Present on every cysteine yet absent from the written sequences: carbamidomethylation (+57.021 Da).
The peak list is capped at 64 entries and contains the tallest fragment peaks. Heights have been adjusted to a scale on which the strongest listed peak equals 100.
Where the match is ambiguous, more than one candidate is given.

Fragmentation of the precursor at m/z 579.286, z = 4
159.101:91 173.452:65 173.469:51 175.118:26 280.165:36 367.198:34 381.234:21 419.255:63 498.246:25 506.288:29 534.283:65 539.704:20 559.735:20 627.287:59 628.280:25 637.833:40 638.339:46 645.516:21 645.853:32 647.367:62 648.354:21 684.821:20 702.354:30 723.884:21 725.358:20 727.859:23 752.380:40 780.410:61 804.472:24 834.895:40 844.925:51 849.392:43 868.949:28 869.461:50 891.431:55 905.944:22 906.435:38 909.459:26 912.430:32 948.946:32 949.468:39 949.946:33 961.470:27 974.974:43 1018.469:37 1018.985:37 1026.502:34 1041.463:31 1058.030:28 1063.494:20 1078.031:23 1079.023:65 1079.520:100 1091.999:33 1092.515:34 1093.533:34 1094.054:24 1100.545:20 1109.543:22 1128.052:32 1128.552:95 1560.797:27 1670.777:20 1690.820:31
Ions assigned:
* 159.101 = z1
* 175.118 = y1
* 280.165 = c2
* 367.198 = c3
* 419.255 = z3
* 498.246 = c4
* 534.283 = z4
* 627.287 = c5
* 637.833 = z10 2+
* 638.339 = z10 2+ M+1
* 647.367 = z5
* 702.354 = z11 2+
* 780.410 = z12 2+
* 804.472 = z6+H
* 834.895 = c13 2+
* 844.925 = z13 2+
* 891.431 = c14 2+
* 909.459 = z14 2+
* 912.430 = c7
* 948.946 = c15 2+
* 974.974 = z15 2+
* 1041.463 = c8
* 1079.023 = c17 2+
* 1079.520 = c17 2+ M+1
Candidate: VYSMEEREDQIDRLDFIR 99%
Calculated mass: 2313.1059 Da
Bond coverage: 11 of 17
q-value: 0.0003
Protein match: Mitofusin-1 (Mfn1, Q811U4)
Protein's organism: Mus musculus
Observed mass: 2313.115 Da
Order not shown by the fragments: V1-Y2, D9-R13, F16-I17

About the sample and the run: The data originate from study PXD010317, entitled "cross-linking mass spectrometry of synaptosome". The sample was taken from Mus musculus. Experimental condition: run type: fraction series; strain: C57BL/6; material: cerebellum; extract: synaptosome fraction; treatment: DSSO cross-linking; fraction: SCX fraction 19. The enzyme used for digestion was trypsin. The instrument was LTQ Orbitrap Elite, and the fragmentation method was ETD.